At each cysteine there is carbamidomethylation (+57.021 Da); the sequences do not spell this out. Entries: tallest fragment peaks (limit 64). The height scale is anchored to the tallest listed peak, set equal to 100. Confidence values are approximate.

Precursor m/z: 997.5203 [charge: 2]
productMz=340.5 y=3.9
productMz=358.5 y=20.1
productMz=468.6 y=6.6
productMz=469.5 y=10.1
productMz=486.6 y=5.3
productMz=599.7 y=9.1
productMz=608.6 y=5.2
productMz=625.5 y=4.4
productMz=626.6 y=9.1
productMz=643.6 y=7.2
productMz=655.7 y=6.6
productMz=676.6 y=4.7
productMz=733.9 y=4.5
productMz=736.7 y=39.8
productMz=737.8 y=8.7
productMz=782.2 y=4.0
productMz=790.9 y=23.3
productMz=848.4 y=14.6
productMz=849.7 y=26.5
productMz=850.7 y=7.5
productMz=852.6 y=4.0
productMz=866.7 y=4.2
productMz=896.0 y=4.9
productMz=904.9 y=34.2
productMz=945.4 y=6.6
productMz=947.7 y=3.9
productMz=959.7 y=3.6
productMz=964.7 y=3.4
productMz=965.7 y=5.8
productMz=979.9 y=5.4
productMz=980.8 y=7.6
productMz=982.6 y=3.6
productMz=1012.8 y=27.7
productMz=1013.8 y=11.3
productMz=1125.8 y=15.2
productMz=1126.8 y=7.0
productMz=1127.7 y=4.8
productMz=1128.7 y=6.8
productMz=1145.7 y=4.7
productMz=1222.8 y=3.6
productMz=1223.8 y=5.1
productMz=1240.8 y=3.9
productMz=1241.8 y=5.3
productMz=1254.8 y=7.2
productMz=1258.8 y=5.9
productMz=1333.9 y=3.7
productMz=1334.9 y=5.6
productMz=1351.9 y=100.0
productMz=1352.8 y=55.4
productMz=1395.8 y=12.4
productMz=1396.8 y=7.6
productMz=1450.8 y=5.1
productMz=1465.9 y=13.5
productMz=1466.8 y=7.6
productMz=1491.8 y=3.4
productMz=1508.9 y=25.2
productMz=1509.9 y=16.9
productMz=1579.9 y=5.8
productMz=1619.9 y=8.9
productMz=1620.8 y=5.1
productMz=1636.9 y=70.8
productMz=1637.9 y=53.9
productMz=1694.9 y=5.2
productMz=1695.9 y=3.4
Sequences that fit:
  SVLDNNPELYIHLQPNK (0.99)
Modified residues: none | Formula: C89H140N24O28 | Theoretical neutral mass: 1993.0269 Da | Explained intensity: 90% | Bond coverage: 13 of 16 | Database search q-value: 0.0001 | Protein match: Histidine kinase/HSP90-like ATPase domain-containing protein (CHLRE_09g386750v5, A8J1U1) | Residues: 58-74 | Measured neutral mass: 1993.026 Da
Peak annotations:
1351.9 y11
1636.9 b14
1352.8 y11 isotope
1637.9 b14 isotope
736.7 y6
904.9 y15++
1012.8 y8
849.7 y7
1508.9 b13
790.9 y13++
358.5 y3
1509.9 b13 isotope
1125.8 y9
848.4 y14++
1465.9 y12
1395.8 b12
1013.8 y8 isotope
469.5 y4-NH3
599.7 y5
626.6 b6-NH3
1619.9 b14-NH3
737.8 y6 isotope
1396.8 b12 isotope
1466.8 y12 isotope
850.7 y7 isotope
643.6 b6
1254.8 y10
1126.8 y9 isotope
1128.7 b10-NH3
468.6 y4-H2O
1258.8 b11
965.7 b9-NH3
1579.9 y13
1334.9 y11-NH3
1241.8 b11-NH3
486.6 y4
1620.8 b14-NH3 isotope
676.6 y11++
1145.7 b10
625.5 b6-H2O
852.6 b8-NH3
1240.8 b11-H2O
340.5 y3-H2O
1333.9 y11-H2O
982.6 b9
964.7 b9-H2O
1491.8 b13-NH3

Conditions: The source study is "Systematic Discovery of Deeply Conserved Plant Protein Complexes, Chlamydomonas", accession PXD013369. Material from Chlamydomonas reinhardtii was analysed. Co-fractionation mass spectrometry (CF-MS) of Chlamydomonas reinhardtii native protein extracts, used to find conserved plant protein complexes. Whole-organism extract of strain UTEX 90 was separated by size exclusion and by ion exchange chromatography. An attempted nuclear extract of the cell-wall-less strain UTEX 2337 was separated by size exclusion. Each fraction was analysed by LC-MS/MS. Native lysis (liquid N2 grinding, freeze-thaw, NP40 buffer, sonication) or CelLytic PN nuclear extraction; SEC (BioSep-SEC-s4000) or mixed-bed ion exchange (PolyWAX-PolyWAX-PolyCAT); trypsin digestion (SP3 or in solution); C18 desalting; 75 min topspeed CID LC-MS/MS on Orbitrap Fusion or Fusion Lumos. Sample conditions: run type: fraction series; material: whole cells; fraction: 50. Enzymatic digestion was performed using trypsin. Fragmentation = CID. Fragment masses are of low resolution, good to about 0.5 m/z.